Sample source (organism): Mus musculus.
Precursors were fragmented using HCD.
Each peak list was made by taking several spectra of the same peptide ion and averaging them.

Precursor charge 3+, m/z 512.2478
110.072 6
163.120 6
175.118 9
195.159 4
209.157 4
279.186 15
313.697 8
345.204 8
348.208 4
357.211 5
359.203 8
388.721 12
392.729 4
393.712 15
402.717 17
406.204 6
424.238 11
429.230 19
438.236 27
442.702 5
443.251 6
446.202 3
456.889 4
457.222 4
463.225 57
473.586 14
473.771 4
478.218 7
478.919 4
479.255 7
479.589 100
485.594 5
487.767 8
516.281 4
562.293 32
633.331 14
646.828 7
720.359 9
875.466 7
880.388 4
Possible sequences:
1. [+144.1021]-K[+144.1021]AS[+79.9663]C[+57.0215]SAVGSGSR (0.99)
Formula: C52[13C]6H104N19[15N]2O23PS
Calculated mass: 1533.7214 Da
Intensity explained: 68%
Cleavages seen: 8 of 11
Protein match: MAP/microtubule affinity-regulating kinase 4 (Mark4, Q8CIP4)
Species: Mus musculus
Residues the ladder does not order: A2-S3, S9-S11
Matched peaks: y1 = 175.118; b1++ = 209.157; b3-H3PO4++ = 279.186; b4-H3PO4++ = 359.203; b5-H3PO4++ = 402.717; y4 = 406.204; b6-H3PO4++ = 438.236; b5-H2O++ = 442.702; y5-NH3 = 446.202; y5 = 463.225; b6-H2O++ = 478.218; prec-H3PO4+++ = 479.589; b7-H3PO4++ = 487.767; b8-H3PO4++ = 516.281; y6 = 562.293; y7 = 633.331; y8 = 720.359; b6-H3PO4 = 875.466; y9 = 880.388